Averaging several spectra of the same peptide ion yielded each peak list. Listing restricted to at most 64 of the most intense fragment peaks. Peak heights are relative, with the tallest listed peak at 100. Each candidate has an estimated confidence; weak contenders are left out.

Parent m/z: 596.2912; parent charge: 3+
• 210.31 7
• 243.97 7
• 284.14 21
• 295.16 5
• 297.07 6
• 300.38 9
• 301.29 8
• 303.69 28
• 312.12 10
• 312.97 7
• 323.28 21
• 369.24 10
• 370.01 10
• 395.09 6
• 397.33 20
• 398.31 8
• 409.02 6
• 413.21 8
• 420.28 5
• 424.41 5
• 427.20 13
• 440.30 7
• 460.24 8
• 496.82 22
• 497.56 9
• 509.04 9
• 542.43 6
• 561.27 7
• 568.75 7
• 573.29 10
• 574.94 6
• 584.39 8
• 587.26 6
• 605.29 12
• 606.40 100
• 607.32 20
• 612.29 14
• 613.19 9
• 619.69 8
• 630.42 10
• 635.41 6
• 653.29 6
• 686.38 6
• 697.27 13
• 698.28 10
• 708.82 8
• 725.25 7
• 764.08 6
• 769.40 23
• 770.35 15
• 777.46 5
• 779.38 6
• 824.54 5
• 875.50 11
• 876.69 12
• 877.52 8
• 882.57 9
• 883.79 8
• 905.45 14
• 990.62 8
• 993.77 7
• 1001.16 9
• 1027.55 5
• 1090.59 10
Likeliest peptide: EAEGQDFQLYPGEL(+6)GK
Posterior probability: 0.90
Modified residues: a heavy SILAC label on L14
Theoretical neutral mass: 1785.8517 Da
Intensity explained: 42%
Source protein: Probable Fe(2+)-trafficking protein (yggX, P0A8P3)
Stretches of unproven order: E1-D6, P11-E13, L14-K16
Assigned peaks: y6++ 303.69; b3-H2O+ 312.12; y3+ 323.28; b4-H2O+ 369.24; y9-H2O++ 496.82; y6+ 606.40; y6+ iso1 607.32; b6-H2O+ 612.29; b6+ 630.42; y7+ 769.40; y7+ iso1 770.35; b7+ 777.46; y8+ 882.57; b8+ 905.45

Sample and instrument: The sample originates from Escherichia coli. The fragmentation method was HCD. MS2 resolution: low (0.5 m/z tolerance).